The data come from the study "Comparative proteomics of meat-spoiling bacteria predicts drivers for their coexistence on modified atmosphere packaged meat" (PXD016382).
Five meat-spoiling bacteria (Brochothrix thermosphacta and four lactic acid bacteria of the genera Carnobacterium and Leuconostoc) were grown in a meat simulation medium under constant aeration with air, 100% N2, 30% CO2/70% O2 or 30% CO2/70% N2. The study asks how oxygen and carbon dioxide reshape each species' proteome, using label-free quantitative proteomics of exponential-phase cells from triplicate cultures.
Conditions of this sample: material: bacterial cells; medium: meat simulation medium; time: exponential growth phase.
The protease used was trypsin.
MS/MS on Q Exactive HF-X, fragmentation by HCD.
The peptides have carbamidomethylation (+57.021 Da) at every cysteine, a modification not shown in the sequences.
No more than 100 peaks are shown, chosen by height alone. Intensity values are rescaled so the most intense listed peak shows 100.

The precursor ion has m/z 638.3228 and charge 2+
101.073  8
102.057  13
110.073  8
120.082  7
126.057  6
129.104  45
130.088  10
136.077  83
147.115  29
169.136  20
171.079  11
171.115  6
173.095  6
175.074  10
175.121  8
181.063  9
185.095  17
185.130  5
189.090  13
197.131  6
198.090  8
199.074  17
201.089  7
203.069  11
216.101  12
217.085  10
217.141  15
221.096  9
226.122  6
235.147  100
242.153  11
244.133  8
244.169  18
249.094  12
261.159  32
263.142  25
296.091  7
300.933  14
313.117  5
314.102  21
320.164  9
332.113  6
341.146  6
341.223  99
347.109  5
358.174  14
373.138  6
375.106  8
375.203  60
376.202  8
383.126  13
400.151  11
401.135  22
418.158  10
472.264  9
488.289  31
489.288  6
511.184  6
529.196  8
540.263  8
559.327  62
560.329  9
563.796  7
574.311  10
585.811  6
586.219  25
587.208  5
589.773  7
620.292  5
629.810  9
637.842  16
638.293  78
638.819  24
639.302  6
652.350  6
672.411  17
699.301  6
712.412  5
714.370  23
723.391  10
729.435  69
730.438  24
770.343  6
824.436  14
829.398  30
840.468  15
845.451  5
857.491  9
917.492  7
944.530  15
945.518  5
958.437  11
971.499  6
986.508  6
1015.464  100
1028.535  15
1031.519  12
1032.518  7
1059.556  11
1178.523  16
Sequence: ESDSQGLAINNK 99%
Theoretical neutral mass: 1274.6103 Da
Share of listed intensity explained: 40%
Backbone bonds with an ion: 10 of 11
Protein: DUF916 and DUF3324 domain-containing protein (MX635_13035, A0AAW8RGV7)
Species: Carnobacterium divergens
Observed mass: 1274.631 Da
Stretches of unproven order: E1-S2
Fragment assignments: 101.073 imm. Q, 102.057 a1, 129.104 y1-H2O, 130.088 y1-NH3, 147.115 y1, 171.115 int(GL), 175.074 int(SD-CO), 185.130 int(LA), 189.090 a2, 198.090 int(SQ-H2O), 199.074 b2-H2O, 203.069 int(SD), 216.101 int(SQ), 217.085 b2, 242.153 int(GLA), 244.133 y2-NH3, 261.159 y2, 314.102 b3-H2O, 332.113 b3, 358.174 y3-NH3, 375.203 y3, 401.135 b4-H2O, 488.289 y4, 489.288 y4 13C, 529.196 b5-H2O, 559.327 y5, 560.329 y5 13C, 586.219 b6-H2O, 629.810 p-NH3 2+, 672.411 y6, 699.301 b7-H2O, 712.412 y7-NH3, 729.435 y7, 730.438 y7 13C, 770.343 b8-H2O, 840.468 y8-NH3, 857.491 y8, 944.530 y9, 1059.556 y10
Another precursor seems to contribute: VYGEDGGQMPPK [z=2] - 244.169 y2, 263.142 b2, 320.164 b3, 341.223 y3, 472.264 y4, 714.370 y7, 829.398 y8, 958.437 y9, 1015.464 y10, 1178.523 y11